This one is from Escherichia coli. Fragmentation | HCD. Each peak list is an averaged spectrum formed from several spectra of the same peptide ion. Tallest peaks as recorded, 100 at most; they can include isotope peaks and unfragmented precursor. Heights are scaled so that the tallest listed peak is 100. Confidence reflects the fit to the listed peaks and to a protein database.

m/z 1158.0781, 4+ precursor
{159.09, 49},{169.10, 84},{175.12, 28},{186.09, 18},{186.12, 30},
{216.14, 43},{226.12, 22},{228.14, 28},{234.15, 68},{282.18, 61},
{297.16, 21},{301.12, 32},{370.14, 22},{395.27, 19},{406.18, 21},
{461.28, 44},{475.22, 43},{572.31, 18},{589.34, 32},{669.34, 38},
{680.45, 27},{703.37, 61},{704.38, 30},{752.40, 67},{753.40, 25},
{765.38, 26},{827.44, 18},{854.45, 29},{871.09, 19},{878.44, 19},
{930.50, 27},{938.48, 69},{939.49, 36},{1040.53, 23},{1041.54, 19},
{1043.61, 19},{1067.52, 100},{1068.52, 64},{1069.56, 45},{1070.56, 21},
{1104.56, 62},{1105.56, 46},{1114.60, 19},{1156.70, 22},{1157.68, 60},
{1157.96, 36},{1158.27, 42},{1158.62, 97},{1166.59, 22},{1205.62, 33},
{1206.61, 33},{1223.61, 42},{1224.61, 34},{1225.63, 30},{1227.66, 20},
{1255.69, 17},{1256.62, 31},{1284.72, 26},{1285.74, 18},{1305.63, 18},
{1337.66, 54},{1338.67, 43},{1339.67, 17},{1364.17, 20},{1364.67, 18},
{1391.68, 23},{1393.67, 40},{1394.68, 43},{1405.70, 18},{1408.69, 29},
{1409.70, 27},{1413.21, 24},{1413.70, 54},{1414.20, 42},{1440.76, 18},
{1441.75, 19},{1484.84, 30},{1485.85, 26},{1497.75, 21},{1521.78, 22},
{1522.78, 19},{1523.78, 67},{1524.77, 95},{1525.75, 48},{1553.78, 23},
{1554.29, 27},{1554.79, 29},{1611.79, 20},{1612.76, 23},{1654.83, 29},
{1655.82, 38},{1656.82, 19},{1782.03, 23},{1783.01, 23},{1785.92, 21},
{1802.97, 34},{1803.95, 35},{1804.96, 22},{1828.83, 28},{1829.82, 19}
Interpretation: KPPFPATSGAWGKPTC(cam)VNNVETLC(cam)N(deam)VPAILANGVEWYQNISK - about even, 40% or KPPFPATSGAWGKPTC(cam)VN(deam)NVETLC(cam)NVPAILANGVEWYQNISK - less likely, 25% or KPPFPATSGAWGKPTC(cam)VNN(deam)VETLC(cam)NVPAILANGVEWYQNISK - less likely, 25%
Source protein: NADH-quinone oxidoreductase subunit F (nuoF, P31979)
Protein's organism: Escherichia coli
Assignments, assuming the first:
- 159.09: imm. W
- 216.14: y2-H2O
- 234.15: y2
- 282.18: int PAI
- 395.27: int PAIL
- 406.18: int YQN
- 461.28: y4
- 572.31: y5-NH3
- 589.34: y5
- 669.34: y11 2+
- 703.37: b14-NH3 2+
- 752.40: y6
- 753.40: y6 isotope
- 938.48: y7
- 939.49: y7 isotope
- 1067.52: y8
- 1068.52: y8 isotope
- 1166.59: y9
- 1205.62: y10-H2O
- 1206.61: y10-H2O isotope
- 1223.61: y10
- 1224.61: y10 isotope
- 1225.63: y10 2nd isotope
- 1337.66: y11
- 1338.67: y11 isotope
- 1339.67: y11 2nd isotope
- 1391.68: y12-NH3
- 1408.69: y12
- 1409.70: y12 isotope
- 1521.78: y13
- 1522.78: y13 isotope
- 1553.78: y27 2+
- 1554.29: y27 2+ isotope
- 1554.79: y27 2+ 2nd isotope
- 1785.92: y16-NH3
- 1802.97: y16
- 1803.95: y16 isotope
- 1804.96: y16 2nd isotope